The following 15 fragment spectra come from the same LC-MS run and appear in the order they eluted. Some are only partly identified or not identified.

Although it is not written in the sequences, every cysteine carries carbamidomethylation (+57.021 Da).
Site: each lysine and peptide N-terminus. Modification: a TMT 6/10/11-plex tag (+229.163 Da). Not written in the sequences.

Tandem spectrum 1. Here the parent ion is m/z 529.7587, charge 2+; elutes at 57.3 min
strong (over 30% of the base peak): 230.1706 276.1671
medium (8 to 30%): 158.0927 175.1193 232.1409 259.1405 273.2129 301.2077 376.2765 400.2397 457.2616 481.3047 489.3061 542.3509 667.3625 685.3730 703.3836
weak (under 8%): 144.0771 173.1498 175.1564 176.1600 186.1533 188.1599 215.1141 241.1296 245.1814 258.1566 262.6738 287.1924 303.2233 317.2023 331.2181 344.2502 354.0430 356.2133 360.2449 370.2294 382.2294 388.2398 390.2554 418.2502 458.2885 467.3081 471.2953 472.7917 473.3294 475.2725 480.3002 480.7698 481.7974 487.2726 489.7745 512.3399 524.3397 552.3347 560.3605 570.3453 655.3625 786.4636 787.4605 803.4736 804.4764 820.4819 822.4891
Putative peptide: ASS[Phospho]LDTR (confidence 90%) / ASSLDT[Phospho]R (confidence 5%)
Too few site-determining ions to place the modification firmly.
Theoretical neutral mass: 1057.5008 Da
Ions assigned under the best match:
y1-NH3 158.0927
y1 175.1193
whole tag 230.1706
y2-H2O 258.1566
y2-NH3 259.1405
a1 273.2129
y2 276.1671
b1 301.2077
a2 360.2449
b2-H2O 370.2294
b2 388.2398
b3-H3PO4 457.2616
precursor-H3PO4^2 480.7698
b4-H3PO4 570.3453
b5-H3PO4 685.3730

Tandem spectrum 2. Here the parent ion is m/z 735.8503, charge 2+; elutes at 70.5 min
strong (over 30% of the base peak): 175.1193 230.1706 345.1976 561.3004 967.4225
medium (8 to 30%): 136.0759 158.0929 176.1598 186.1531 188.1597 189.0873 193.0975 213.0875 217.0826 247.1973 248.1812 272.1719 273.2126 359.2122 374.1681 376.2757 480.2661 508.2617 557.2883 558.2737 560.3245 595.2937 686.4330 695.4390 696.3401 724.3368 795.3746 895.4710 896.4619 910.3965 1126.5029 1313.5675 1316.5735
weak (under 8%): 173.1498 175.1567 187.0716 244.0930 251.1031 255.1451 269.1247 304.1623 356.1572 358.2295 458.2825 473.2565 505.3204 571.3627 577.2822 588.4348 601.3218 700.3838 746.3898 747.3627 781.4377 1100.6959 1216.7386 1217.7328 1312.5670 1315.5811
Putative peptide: DYSEADGLSER (confidence 99%)
Theoretical neutral mass: 1469.6837 Da
Ions assigned:
immonium Y 136.0759
y1-NH3 158.0929
y1 175.1193
internal-AD 187.0716
internal-SE-CO 189.0873
internal-SE 217.0826
whole tag 230.1706
internal-ADG 244.0930
internal-YS 251.1031
y2 304.1623
b1 345.1976
y3-NH3 374.1681
a2 480.2661
b2 508.2617
y5 561.3004
b3-H2O 577.2822
b3 595.2937
a4 696.3401
b4 724.3368
y7 747.3627
b5 795.3746
b6 910.3965
b7 967.4225
y10 1126.5029

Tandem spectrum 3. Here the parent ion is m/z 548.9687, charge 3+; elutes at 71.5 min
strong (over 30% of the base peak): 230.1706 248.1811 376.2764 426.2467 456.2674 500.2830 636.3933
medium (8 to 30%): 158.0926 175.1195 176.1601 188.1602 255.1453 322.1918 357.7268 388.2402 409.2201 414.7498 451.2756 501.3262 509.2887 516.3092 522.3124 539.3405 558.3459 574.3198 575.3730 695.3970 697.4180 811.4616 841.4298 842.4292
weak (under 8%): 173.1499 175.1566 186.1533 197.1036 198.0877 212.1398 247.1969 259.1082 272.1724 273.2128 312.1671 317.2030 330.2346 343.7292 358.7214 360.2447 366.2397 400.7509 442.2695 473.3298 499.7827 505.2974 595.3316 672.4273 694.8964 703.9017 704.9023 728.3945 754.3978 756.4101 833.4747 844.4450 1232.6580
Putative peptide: GTLGRNT[Phospho]PYK (confidence 99%)
Theoretical neutral mass: 1643.8802 Da
Ions assigned:
whole tag 230.1706
b5^2 357.7268
a2 360.2447
y1 376.2764
b2 388.2402
b6^2 414.7498
b7-H3PO4^2 456.2674
a3 473.3298
b3 501.3262
precursor-H3PO4^3 516.3092
y2-NH3 522.3124
y2 539.3405
b4 558.3459
y3 636.3933
b5-NH3 697.4180
b6-NH3 811.4616
y5-H3PO4 833.4747

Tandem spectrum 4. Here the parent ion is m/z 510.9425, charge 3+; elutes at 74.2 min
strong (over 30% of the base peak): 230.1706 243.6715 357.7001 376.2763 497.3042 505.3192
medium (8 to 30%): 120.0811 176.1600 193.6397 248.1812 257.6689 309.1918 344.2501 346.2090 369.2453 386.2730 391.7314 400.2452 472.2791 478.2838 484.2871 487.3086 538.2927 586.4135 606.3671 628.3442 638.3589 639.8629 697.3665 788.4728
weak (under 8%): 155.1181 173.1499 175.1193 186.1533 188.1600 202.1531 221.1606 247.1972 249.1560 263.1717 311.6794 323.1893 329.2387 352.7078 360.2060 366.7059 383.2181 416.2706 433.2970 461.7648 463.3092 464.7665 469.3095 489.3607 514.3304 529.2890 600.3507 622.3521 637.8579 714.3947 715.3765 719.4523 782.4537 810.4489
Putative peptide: RQMS[Phospho]LTEK (confidence 99%)
Theoretical neutral mass: 1529.8043 Da
Ions assigned:
b1^2 193.6397
whole tag 230.1706
b2-NH3^2 249.1560
b2^2 257.6689
b3^2 323.1893
b4-H3PO4^2 357.7001
y1 376.2763
b1 386.2730
b6-H3PO4^2 464.7665
precursor-H3PO4^3 478.2838
y2-H2O 487.3086
b2-NH3 497.3042
y2 505.3192
b2 514.3304
b7-H3PO4^2 529.2890
y3 606.3671
b3-NH3 628.3442
b4-H3PO4 714.3947
y4 719.4523
y5-H3PO4 788.4728

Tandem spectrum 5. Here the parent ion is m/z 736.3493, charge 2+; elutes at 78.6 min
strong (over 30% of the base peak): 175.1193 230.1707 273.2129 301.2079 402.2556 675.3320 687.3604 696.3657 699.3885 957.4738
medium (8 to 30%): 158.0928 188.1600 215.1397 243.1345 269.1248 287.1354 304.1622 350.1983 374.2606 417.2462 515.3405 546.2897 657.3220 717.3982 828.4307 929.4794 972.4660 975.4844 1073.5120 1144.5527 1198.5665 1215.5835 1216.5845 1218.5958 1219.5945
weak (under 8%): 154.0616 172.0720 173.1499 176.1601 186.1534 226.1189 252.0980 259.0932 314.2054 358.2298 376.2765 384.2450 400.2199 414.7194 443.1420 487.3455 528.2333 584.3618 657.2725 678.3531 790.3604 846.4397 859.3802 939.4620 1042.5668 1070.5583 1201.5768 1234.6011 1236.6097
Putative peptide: ATIS[Phospho]DEEIER (confidence 99%)
Theoretical neutral mass: 1470.6806 Da
Ions assigned:
y1-NH3 158.0928
y1 175.1193
internal-TI 215.1397
whole tag 230.1707
internal-EI 243.1345
internal-EE 259.0932
a1 273.2129
y2-NH3 287.1354
b1 301.2079
y2 304.1622
a2 374.2606
b2-H2O 384.2450
y3-NH3 400.2199
b2 402.2556
y3 417.2462
a3 487.3455
b3 515.3405
y4 546.2897
b4-H3PO4 584.3618
y5-H2O 657.3220
y5 675.3320
precursor-H3PO4^2 687.3604
b5-H3PO4 699.3885
y6 790.3604
b6-H3PO4 828.4307
y7-H3PO4 859.3802
b7-H3PO4 957.4738
y8-H3PO4 972.4660
b8-H3PO4 1070.5583
y9-H3PO4 1073.5120

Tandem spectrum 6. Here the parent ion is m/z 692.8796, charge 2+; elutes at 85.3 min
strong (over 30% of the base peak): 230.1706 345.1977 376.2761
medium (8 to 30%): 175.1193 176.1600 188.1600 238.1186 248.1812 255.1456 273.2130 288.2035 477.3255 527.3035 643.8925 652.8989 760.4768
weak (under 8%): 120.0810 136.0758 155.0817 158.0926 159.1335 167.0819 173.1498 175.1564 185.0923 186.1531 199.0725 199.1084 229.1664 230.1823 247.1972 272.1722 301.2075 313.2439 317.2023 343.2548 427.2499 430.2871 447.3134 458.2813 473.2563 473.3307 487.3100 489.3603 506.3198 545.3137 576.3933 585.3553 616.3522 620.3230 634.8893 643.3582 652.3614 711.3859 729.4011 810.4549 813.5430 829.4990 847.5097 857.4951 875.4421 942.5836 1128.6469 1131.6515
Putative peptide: DIS[Phospho]PSVTK (confidence 95%)
Theoretical neutral mass: 1383.7416 Da
Ions assigned:
whole tag 230.1706
a1 317.2023
b1 345.1977
y1 376.2761
a2 430.2871
b2 458.2813
y2 477.3255
b3-H3PO4 527.3035
y3 576.3933
precursor-H3PO4^2 643.8925
b5-H3PO4 711.3859
y5 760.4768
b6-H3PO4 810.4549
y6-H3PO4 829.4990
y7-H3PO4 942.5836

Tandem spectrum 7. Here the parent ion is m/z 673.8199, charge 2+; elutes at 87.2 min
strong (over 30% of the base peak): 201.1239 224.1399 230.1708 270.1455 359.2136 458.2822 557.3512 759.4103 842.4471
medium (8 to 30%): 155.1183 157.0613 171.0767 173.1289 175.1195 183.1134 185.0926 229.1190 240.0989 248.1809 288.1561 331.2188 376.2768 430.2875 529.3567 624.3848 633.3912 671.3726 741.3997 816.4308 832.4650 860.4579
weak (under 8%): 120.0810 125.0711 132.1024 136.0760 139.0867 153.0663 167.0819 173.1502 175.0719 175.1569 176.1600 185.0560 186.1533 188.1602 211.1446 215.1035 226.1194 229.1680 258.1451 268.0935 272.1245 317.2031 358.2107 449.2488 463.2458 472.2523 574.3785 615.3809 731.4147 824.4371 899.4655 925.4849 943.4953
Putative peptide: EVVDSTTSS[Phospho]L (confidence 40%) / EVVDSTTS[Phospho]SL (confidence 30%) / EVVDSTT[Phospho]SSL (confidence 25%)
Too few site-determining ions to place the modification firmly.
Ions assigned under the best match:
y1 132.1024
y2-H3PO4 201.1239
internal-VD 215.1035
whole tag 230.1708
y3-H3PO4 288.1561
a1 331.2188
b1 359.2136
a2 430.2875
b2 458.2822
a3 529.3567
b3 557.3512
a5 731.4147
b5-H2O 741.3997
b5 759.4103
a6 832.4650
b6-H2O 842.4471
b6 860.4579
b7-H2O 943.4953

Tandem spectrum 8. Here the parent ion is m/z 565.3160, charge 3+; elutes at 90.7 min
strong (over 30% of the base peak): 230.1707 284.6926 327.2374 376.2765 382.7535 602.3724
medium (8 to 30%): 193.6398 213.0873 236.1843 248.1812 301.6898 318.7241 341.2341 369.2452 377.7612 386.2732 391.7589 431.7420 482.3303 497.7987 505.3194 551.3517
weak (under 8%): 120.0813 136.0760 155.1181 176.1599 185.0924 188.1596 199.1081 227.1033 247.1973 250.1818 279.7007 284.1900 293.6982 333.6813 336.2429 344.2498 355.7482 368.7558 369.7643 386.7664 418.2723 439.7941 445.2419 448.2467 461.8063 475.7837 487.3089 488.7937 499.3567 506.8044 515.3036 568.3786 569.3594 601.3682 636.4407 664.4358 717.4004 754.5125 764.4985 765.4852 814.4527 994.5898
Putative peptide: RLS[Phospho]LTPDPEK (confidence 95%)
Theoretical neutral mass: 1692.9217 Da
Ions assigned:
internal-PD-CO 185.0924
b1^2 193.6398
internal-TP 199.1081
internal-PD 213.0873
internal-PE 227.1033
whole tag 230.1707
b2^2 250.1818
b3-H3PO4^2 284.6926
y3^2 301.6898
b3^2 333.6813
b4-H3PO4^2 341.2341
y1 376.2765
b1 386.2732
b5-H3PO4^2 391.7589
b5-H2O^2 431.7420
b2-NH3 482.3303
y2-H2O 487.3089
b7-H3PO4^2 497.7987
b2 499.3567
y2 505.3194
b3-H3PO4 568.3786
y3 602.3724
y4 717.4004
y5 814.4527
b7-H3PO4 994.5898

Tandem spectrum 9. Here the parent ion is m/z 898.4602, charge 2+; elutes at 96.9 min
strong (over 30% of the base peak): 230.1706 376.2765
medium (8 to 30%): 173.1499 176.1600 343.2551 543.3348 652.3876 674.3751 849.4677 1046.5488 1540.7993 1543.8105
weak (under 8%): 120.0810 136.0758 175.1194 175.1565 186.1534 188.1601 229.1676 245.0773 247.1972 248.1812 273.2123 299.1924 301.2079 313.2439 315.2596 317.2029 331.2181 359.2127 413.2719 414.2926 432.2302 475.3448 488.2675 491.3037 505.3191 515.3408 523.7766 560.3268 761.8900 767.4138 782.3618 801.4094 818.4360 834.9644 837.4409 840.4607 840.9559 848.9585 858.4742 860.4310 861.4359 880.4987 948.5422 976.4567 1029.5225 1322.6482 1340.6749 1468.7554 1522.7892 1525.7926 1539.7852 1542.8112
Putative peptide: S[Phospho]RYAELDFEK (confidence 99%)
Theoretical neutral mass: 1794.8959 Da
Ions assigned:
immonium F 120.0810
immonium Y 136.0758
whole tag 230.1706
y1 376.2765
y2 505.3191
b7-H3PO4^2 523.7766
y3 652.3876
y4 767.4138
b5-H3PO4 818.4360
precursor-H3PO4^2 849.4677
y5 880.4987
b7-H3PO4 1046.5488
b9-H3PO4 1322.6482

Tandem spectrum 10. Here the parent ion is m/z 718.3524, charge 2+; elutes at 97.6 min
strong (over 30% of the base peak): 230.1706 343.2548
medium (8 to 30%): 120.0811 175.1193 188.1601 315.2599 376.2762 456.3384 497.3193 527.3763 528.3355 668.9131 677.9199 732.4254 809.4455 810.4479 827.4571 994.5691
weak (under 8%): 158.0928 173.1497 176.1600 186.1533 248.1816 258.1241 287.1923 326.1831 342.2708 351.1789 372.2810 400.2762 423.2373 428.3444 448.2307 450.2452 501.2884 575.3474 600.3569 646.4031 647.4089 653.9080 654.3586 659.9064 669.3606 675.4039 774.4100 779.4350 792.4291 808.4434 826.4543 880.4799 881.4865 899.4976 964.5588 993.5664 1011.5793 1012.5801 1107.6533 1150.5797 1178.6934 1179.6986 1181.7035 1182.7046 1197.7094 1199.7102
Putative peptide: GLQFGSS[Phospho]FQR (confidence 60%) / GLQFGS[Phospho]SFQR (confidence 30%)
Too few site-determining ions to place the modification firmly.
Ions assigned under the best match:
immonium F 120.0811
y1-NH3 158.0928
y1 175.1193
whole tag 230.1706
b1 287.1923
a2 372.2810
b2 400.2762
y3 450.2452
b3 528.3355
a4 647.4089
precursor-H3PO4^2 669.3606
b4 675.4039
b5 732.4254

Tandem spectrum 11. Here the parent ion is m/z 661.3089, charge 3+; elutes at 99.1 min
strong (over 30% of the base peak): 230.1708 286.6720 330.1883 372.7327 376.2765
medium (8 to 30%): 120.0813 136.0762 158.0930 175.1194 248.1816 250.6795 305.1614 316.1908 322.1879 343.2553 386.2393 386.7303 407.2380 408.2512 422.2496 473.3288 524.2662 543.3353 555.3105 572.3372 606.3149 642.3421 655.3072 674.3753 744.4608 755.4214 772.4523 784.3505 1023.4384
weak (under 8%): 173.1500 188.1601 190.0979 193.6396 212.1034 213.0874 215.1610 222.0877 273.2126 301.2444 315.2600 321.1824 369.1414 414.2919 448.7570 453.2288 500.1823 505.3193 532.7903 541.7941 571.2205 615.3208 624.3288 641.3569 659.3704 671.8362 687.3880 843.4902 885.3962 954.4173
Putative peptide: RADSLASS[Phospho]TEMAMFR (confidence 75%) / RADSLAS[Phospho]STEMAMFR (confidence 20%)
Too few site-determining ions to place the modification firmly.
Ions assigned under the best match:
immonium F 120.0813
y1-NH3 158.0930
y1 175.1194
b1^2 193.6396
whole tag 230.1708
b3^2 286.6720
y2-NH3 305.1614
b4-H2O^2 321.1824
y2 322.1879
b4^2 330.1883
b5^2 386.7303
b6^2 422.2496
y3 453.2288
y4 524.2662
b3-NH3 555.3105
b3 572.3372
b10-H3PO4^2 615.3208
b4-H2O 641.3569
b4-NH3 642.3421
y5 655.3072
b4 659.3704
a5 744.4608
b5-NH3 755.4214
b5 772.4523
y6 784.3505
b6 843.4902
y7 885.3962
y8-H3PO4 954.4173

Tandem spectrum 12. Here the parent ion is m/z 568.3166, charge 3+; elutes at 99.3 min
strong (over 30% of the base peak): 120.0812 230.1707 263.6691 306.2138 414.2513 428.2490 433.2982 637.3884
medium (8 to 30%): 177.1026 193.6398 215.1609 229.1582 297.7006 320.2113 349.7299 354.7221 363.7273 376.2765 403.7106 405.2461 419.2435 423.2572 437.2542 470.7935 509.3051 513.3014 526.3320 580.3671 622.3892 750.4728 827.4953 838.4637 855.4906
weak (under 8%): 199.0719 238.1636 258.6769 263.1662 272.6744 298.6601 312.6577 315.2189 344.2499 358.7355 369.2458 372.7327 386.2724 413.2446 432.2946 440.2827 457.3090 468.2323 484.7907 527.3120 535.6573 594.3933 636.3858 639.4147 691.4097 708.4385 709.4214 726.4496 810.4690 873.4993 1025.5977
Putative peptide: RAS[Phospho]LSEIGFGK (confidence 99%)
Theoretical neutral mass: 1701.9221 Da
Ions assigned:
immonium F 120.0812
b1^2 193.6398
b2^2 229.1582
whole tag 230.1707
b3-H3PO4^2 263.6691
b3^2 312.6577
b4-H3PO4^2 320.2113
b5-H3PO4^2 363.7273
y1 376.2765
b1 386.2724
b5-H2O^2 403.7106
b6-H3PO4^2 428.2490
y2 433.2982
b2-NH3 440.2827
b2 457.3090
b6-H2O^2 468.2323
b7-H3PO4^2 484.7907
b8-H3PO4^2 513.3014
b3-H3PO4 526.3320
precursor-H3PO4^3 535.6573
y3 580.3671
y4 637.3884
b4-H3PO4 639.4147
b5-H3PO4 726.4496
y5 750.4728
b6-H3PO4 855.4906
b8-H3PO4 1025.5977

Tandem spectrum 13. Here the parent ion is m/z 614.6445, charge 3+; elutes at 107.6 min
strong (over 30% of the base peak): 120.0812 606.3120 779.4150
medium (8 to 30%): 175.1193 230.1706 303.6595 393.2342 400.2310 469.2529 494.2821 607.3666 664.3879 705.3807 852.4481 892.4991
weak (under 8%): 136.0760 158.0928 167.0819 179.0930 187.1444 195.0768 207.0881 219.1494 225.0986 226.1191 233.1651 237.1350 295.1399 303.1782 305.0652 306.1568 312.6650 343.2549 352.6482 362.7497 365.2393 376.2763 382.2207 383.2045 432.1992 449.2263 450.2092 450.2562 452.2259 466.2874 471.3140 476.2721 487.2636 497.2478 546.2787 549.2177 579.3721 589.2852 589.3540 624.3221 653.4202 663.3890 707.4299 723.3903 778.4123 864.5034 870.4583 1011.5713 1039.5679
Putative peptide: YTIGDIFVHS[Phospho]PQR (confidence 99%)
Theoretical neutral mass: 1840.9076 Da
Ions assigned:
immonium F 120.0812
immonium Y 136.0760
y1-NH3 158.0928
y1 175.1193
internal-PQ 226.1191
whole tag 230.1706
internal-VH 237.1350
y2 303.1782
y5-H3PO4^2 303.6595
internal-HS[Phospho] 305.0652
y5^2 352.6482
a1 365.2393
y3-H2O 382.2207
y3-NH3 383.2045
b1 393.2342
y3 400.2310
a2 466.2874
y4-H3PO4 469.2529
b2-H2O 476.2721
b2 494.2821
y4-H2O 549.2177
a3 579.3721
b3-H2O 589.3540
y5-H3PO4 606.3120
b3 607.3666
b4 664.3879
y6-H3PO4 705.3807
b5 779.4150
y7-H3PO4 852.4481
a6 864.5034
b6 892.4991
a7 1011.5713
b7 1039.5679

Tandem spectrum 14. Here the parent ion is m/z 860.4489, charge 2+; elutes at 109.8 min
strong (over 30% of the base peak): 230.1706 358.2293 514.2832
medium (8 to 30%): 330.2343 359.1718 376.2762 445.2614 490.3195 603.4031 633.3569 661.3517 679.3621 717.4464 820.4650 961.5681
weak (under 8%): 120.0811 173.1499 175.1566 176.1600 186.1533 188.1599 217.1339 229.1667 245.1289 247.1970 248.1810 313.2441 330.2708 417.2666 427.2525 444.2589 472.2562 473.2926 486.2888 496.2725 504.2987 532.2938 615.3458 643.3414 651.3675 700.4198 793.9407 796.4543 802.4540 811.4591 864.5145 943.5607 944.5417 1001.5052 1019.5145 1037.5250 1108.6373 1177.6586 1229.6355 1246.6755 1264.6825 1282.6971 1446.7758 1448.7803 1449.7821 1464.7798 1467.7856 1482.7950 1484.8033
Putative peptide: QSS[Phospho]FPFNLNK (confidence 99%)
Theoretical neutral mass: 1718.8799 Da
Ions assigned:
immonium F 120.0811
internal-FP-CO 217.1339
whole tag 230.1706
internal-FP 245.1289
a1 330.2343
b1 358.2293
internal-PFN 359.1718
y1 376.2762
a2 417.2666
b2-H2O 427.2525
b2 445.2614
internal-PFNL 472.2562
y2-NH3 473.2926
y2 490.3195
b3-H3PO4 514.2832
y3 603.4031
b4-H3PO4 661.3517
y4-NH3 700.4198
y4 717.4464
precursor-H3PO4^2 811.4591
y5 864.5145
y6-NH3 944.5417
y6 961.5681
b7-H3PO4 1019.5145
y7 1108.6373
y8-H3PO4 1177.6586
y9-H3PO4 1264.6825

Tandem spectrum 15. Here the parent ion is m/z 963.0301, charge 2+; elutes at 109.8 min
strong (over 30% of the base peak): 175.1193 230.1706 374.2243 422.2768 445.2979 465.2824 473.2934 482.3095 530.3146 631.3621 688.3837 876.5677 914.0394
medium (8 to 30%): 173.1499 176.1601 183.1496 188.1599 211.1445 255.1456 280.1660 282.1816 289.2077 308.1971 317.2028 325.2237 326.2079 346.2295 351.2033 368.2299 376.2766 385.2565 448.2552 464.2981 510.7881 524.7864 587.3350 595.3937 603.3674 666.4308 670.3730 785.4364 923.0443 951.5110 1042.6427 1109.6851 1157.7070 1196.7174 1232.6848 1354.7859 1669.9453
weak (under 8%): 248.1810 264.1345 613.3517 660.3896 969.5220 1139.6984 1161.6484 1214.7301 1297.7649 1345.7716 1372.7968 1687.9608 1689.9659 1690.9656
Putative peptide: SGVGTGPPS[Phospho]PIALPPLR (confidence 99%)
Theoretical neutral mass: 1924.0386 Da
Ions assigned:
y1 175.1193
internal-PI-CO 183.1496
internal-PI 211.1445
whole tag 230.1706
internal-PIA 282.1816
a1 289.2077
internal-LPP 308.1971
b1 317.2028
a2 346.2295
y3-NH3 368.2299
b2 374.2243
y3 385.2565
a3 445.2979
y4-H2O 464.2981
y4-NH3 465.2824
b3 473.2934
y4 482.3095
b4 530.3146
y5 595.3937
a5 603.3674
b5-H2O 613.3517
b5 631.3621
a6 660.3896
y6 666.4308
b6-H2O 670.3730
b6 688.3837
b7 785.4364
y8 876.5677
precursor-H3PO4^2 914.0394
b9-H3PO4 951.5110
y10-H3PO4 1042.6427
y11-H3PO4 1139.6984
b11-H3PO4 1161.6484
y12-H3PO4 1196.7174
b12-H3PO4 1232.6848
y13-H3PO4 1297.7649
b13-H3PO4 1345.7716
y14-H3PO4 1354.7859

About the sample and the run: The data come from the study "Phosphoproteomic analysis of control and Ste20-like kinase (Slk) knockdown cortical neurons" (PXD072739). Species sampled: Mus musculus. The sample: material: cultured cortical neurons; time: 14-15 days in vitro; medium: Basal Medium Eagle with B-27, FBS, glucose, L-glutamine; extract: phosphopeptide enrichment; mixed conditions: control vector (channels 126-128C) and Slk knockdown shRNA (channels 129N-131). The digesting enzyme was trypsin. Mass spectrometer: Q Exactive. Fragmentation method: HCD.